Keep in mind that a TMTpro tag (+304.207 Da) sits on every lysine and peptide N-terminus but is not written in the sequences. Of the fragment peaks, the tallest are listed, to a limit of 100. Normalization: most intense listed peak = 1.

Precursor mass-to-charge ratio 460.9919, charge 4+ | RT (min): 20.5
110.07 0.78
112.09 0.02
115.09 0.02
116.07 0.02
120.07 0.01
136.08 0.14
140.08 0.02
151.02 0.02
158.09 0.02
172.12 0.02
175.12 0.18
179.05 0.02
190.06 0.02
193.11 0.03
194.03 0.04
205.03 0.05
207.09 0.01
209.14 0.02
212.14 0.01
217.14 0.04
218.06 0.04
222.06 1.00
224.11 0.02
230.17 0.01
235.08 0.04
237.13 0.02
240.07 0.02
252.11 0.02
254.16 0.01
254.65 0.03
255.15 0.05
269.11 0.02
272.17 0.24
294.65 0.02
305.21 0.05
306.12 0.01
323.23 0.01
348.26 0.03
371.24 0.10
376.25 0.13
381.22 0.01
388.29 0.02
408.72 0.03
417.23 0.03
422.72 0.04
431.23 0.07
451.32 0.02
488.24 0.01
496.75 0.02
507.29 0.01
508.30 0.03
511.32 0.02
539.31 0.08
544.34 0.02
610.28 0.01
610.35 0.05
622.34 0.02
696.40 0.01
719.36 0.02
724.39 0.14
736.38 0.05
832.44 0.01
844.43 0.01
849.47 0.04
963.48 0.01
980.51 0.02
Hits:
- AYANHMINNHVPR, 0.99
PTMs: only the fixed ones
Elemental formula: C74[13C]7H126N24[15N]2O21S
Calculated mass: 1839.9487 Da
Error: -5.5 ppm
Intensity explained: 61%
Bonds covered: 12 of 12
Protein: Pogo transposable element with ZNF domain (POGZ, Q7Z3K3)
Location: 785-797
Organism: Homo sapiens
Measured neutral mass: 1839.938 Da
Residues the ladder does not order: none
Annotation: 110.07 Imm-H | 112.09 Imm-R-NH3 | 136.08 Imm-Y | 158.09 y1-NH3 | 175.12 y1 | 209.14 HV-CO internal | 224.11 NH-CO internal | 237.13 HV internal | 252.11 NH internal | 254.16 y2-H2O | 254.65 y4²⁺ | 255.15 y2-NH3 | 269.11 HM internal | 272.17 y2 | 305.21 tag ion | 348.26 a1 | 371.24 y3 | 376.25 b1 | 422.72 b5-NH3²⁺ | 431.23 b5²⁺ | 488.24 b6-NH3²⁺ | 496.75 b6²⁺ | 508.30 y4 | 511.32 a2 | 539.31 b2 | 610.35 b3 | 622.34 y5 | 696.40 a4 | 719.36 y6-NH3 | 724.39 b4 | 736.38 y6 | 832.44 y7-NH3 | 844.43 b5-NH3 | 849.47 y7 | 963.48 y8-NH3 | 980.51 y8

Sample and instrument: Species: Homo sapiens. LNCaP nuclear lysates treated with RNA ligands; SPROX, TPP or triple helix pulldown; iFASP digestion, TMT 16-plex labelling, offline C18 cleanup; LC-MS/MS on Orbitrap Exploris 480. The proteins were cleaved with trypsin. Instrument used: Orbitrap Exploris 480. Fragmentation used: HCD.